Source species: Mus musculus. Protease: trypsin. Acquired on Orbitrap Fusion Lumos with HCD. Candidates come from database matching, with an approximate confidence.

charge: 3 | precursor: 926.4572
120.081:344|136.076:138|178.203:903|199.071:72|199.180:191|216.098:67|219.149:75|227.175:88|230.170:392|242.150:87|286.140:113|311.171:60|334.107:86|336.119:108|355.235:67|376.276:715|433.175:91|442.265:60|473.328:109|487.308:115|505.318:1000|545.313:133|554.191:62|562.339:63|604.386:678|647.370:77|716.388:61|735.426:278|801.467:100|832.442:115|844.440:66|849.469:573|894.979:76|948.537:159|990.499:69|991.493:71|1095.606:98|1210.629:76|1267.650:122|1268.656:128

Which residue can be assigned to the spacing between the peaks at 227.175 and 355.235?
They sit 128.060 apart, and that matches glutamine (Q) (residue mass 128.059).

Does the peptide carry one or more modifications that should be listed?
Yes: oxidation on M13 and a TMT 6/10/11-plex tag on K23.

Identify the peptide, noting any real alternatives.
ILQSSSEVGYDAM[Oxidation]LGDFVNMVEK[TMT6plex] (prob. 99%)

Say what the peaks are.
505.318 y2+, 376.276 y1+, 604.386 y3+, 849.469 y5+, 230.170 intact tag, 120.081 imm. F, 735.426 y4+, 199.180 a2+, 948.537 y6+, 136.076 imm. Y, 1268.656 y9+ M+1, 1267.650 y9+, 832.442 y5-NH3+, 487.308 y2-H2O+, 286.140 internal-EVG, 336.119 internal-GYD, 1095.606 y7+, 433.175 internal-M[Oxidation]LGD, 227.175 b2+, 242.150 internal-LQ, 334.107 internal-DAM[Oxidation], 1210.629 y8+, 355.235 b3+, 216.098 internal-QS, 844.440 b8+, 442.265 b4+

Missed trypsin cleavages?
None present.

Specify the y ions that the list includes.
y1, y2, y3, y4, y5, y6, y7, y8 and y9.

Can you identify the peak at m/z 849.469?
The peak at m/z 849.469 is assigned to y5+, which represents the last 5 residues (NMVEK), charge 1+.

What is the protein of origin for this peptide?
60 kDa heat shock protein, mitochondrial (Hspd1, P63038), residues 494 to 516.